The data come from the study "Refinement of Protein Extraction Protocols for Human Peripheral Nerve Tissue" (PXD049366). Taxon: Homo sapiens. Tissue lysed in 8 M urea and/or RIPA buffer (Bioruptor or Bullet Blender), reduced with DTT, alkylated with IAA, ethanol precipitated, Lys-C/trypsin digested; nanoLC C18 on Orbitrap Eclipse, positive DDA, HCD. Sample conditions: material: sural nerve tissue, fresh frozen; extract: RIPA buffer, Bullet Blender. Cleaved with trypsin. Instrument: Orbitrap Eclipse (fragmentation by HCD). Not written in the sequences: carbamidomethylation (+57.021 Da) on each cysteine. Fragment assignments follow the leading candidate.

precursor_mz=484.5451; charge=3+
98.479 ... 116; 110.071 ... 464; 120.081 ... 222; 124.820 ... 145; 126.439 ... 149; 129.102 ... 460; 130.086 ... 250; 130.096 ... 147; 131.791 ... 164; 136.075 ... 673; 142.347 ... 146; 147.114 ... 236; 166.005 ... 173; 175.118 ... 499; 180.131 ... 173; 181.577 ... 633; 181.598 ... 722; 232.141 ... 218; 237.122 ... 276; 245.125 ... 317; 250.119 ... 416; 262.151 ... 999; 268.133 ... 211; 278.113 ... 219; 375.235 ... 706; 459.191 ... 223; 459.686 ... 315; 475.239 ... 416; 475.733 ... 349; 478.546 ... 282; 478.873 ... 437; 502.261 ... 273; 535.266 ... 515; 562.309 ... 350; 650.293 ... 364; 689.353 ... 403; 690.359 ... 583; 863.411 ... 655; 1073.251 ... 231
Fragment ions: imm H (110.071), imm F (120.081), y1 (175.118), y2-17 (245.125), y2 (262.151), y4^2 (268.133), y3 (375.235), parent-18^3 (478.546), parent-17^3 (478.873), y4 (535.266), y5 (650.293)
Candidates:
1) TFHEASEDCISR: very likely
PTMs: only the fixed ones
Formula: C59H90N18O23S
Mass error: -0.8 ppm
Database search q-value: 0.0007
Protein match: Tetranectin (CLEC3B, P05452)
Protein positions: 90-101
Protein's organism: Homo sapiens
Measured neutral mass: 1450.613 Da